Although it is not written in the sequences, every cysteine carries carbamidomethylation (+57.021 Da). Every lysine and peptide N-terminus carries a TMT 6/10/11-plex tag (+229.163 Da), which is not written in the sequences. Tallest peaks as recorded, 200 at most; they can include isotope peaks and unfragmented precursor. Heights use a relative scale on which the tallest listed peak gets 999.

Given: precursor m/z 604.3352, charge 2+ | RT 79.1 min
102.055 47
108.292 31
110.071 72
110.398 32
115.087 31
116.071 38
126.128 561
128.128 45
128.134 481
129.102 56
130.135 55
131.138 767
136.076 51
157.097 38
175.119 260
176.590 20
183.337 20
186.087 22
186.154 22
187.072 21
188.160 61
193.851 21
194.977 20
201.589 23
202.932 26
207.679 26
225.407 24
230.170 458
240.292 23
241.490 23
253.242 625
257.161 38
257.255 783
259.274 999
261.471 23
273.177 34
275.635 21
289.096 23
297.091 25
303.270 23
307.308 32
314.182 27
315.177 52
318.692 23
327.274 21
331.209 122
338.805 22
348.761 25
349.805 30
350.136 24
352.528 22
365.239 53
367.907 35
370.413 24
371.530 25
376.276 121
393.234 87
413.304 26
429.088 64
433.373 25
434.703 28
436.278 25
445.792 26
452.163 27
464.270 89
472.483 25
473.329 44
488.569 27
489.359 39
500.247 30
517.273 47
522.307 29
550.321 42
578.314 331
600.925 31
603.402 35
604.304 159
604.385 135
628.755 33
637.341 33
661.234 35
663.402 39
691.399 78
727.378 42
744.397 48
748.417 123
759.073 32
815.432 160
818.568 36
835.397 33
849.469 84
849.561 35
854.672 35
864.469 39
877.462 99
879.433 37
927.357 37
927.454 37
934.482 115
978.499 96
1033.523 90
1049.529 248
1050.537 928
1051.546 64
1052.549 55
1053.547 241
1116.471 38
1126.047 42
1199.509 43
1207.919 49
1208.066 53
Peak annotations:
immonium E 102.055
tag reporter 126.128
tag reporter 128.128
tag reporter 128.134
tag reporter 130.135
tag reporter 131.138
immonium Y 136.076
y1 175.119
cleaved tag 230.170
y2-NH3 257.161
y3-NH3 314.182
y3 331.209
a1 365.239
b1 393.234
a2 436.278
b2 464.270
y5-NH3 500.247
y5 517.273
a3 550.321
b3 578.314
a4 663.402
b4 691.399
y7-NH3 727.378
y7 744.397
b5 748.417
y8 815.432
a6 849.469
b6 877.462
b7 934.482
Best hit: YANIGEGVR
Confidence: very strong
Chemical formula: C50[13C]4H87N14[15N]O16
Precursor error: -0.1 ppm
Explained intensity: 39%
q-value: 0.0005
Measured neutral mass: 1206.656 Da
Residues whose order the peaks leave open: none

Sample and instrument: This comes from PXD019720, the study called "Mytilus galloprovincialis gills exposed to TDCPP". The biological material was derived from Mytilus galloprovincialis. Experimental condition: run type: fraction series; material: gills; mixed conditions: control, solvent control (acetone) and TDCPP 10 µg/L at 7 and 28 days; extract: high pH reversed-phase peptide fraction; fraction: fraction 3. Proteins were proteolysed with trypsin. The data come from LTQ Orbitrap Elite.